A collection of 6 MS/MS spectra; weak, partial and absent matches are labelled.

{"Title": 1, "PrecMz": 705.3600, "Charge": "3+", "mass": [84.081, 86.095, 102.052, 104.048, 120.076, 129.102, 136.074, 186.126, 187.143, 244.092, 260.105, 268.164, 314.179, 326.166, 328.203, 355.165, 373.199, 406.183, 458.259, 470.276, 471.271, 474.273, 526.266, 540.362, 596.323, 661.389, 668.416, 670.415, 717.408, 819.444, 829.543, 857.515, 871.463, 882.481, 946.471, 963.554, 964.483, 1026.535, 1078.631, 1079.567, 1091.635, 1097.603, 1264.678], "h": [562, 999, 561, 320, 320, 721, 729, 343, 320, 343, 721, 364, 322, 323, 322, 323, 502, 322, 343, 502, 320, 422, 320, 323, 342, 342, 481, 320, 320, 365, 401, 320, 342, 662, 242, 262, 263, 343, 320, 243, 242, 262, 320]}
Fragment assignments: no ion series assigned
Candidate: none found

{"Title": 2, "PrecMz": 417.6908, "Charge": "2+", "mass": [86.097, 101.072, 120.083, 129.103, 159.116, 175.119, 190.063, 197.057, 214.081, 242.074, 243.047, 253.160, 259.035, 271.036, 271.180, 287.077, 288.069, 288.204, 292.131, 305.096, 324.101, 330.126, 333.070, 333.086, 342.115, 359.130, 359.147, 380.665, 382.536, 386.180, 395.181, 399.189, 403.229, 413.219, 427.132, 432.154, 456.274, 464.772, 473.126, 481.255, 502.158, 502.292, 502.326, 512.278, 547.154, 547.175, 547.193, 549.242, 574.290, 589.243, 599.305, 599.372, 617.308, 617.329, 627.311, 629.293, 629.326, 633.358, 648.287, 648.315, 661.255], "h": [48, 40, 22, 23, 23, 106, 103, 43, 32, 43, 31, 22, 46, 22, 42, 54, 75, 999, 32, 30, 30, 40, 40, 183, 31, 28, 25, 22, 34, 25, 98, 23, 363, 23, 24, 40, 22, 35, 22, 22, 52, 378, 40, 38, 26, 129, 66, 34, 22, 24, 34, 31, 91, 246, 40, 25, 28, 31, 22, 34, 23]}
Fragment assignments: no ion series assigned
Candidate: not identified

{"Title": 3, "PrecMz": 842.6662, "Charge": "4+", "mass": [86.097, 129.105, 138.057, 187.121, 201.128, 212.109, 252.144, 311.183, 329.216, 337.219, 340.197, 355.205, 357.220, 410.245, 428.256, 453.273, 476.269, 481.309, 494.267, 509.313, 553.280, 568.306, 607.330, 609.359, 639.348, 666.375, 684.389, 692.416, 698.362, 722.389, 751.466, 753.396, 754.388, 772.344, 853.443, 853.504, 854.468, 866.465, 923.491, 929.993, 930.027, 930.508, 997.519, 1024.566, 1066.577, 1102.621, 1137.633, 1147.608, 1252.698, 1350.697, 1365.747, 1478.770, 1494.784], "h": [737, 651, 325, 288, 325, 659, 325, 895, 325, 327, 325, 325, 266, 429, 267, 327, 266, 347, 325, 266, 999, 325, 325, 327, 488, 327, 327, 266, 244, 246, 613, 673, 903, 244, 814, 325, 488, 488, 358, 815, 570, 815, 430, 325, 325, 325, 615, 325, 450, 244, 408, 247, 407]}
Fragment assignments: no ion series assigned
Candidate: unassigned

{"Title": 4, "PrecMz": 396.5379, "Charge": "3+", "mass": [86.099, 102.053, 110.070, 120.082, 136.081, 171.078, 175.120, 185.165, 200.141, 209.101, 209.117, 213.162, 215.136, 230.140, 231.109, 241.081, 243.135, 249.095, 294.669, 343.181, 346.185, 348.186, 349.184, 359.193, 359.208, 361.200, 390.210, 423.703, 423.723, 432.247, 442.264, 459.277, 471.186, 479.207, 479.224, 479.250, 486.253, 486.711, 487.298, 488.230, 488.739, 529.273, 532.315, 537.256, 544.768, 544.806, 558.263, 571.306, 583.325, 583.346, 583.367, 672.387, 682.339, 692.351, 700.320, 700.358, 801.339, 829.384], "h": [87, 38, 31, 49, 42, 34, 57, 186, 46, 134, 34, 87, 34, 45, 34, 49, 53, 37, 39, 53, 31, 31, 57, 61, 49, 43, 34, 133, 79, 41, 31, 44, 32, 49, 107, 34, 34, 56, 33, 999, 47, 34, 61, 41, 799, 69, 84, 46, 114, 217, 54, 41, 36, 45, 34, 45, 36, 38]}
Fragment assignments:
86.099  immonium L/I
175.120  y1
185.165  a2
213.162  b2
230.140  y3++
243.135  internal LE
294.669  y4++
423.703  y6++
459.277  y3
479.224  y7-H2O++
488.230  y7++
544.768  y8++
571.306  y4-NH3
829.384  y6-NH3
Candidate: VLEEEEQRR
Conf.: probable

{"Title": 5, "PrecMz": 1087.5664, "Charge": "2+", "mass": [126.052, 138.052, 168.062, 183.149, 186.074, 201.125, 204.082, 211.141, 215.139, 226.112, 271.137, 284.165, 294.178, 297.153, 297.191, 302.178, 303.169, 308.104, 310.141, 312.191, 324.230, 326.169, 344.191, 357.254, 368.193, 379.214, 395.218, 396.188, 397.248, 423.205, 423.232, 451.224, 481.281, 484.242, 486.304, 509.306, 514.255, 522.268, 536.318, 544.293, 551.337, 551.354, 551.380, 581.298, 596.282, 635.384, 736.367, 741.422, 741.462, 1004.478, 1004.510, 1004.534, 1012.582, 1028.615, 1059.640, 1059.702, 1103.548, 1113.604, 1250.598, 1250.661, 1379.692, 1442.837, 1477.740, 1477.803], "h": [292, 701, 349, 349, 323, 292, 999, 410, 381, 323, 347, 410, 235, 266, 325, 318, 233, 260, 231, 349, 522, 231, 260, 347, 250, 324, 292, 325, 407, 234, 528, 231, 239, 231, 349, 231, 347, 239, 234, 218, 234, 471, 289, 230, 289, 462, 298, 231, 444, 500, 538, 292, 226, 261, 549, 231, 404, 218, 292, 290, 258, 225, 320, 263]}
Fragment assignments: no ion series assigned
Candidate: not identified

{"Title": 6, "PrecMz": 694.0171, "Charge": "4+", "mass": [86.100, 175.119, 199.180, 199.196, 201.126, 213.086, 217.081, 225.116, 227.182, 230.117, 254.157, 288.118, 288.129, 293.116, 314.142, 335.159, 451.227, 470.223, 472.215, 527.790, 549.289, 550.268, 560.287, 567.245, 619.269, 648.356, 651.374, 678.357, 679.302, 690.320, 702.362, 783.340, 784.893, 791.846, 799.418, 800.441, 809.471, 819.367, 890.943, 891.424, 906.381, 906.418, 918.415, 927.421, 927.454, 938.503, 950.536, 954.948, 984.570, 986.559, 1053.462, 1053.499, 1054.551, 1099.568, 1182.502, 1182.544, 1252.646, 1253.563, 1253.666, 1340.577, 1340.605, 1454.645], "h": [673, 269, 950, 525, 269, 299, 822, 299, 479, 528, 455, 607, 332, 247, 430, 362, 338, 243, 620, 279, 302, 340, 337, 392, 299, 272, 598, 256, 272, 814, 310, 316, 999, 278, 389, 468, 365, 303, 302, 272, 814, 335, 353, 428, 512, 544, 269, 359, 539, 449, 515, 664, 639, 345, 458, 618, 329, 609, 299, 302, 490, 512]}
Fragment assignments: no ion series assigned
Candidate: unknown

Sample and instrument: The sample is from Homo sapiens. Raw data were re-searched with three search engines and a combined score under target-decoy FDR control. Runs are repeated analyses of the same fibroblast line, with no experimental groups. Proteins were subjected to digestion with trypsin. The spectra were recorded on TripleTOF 5600.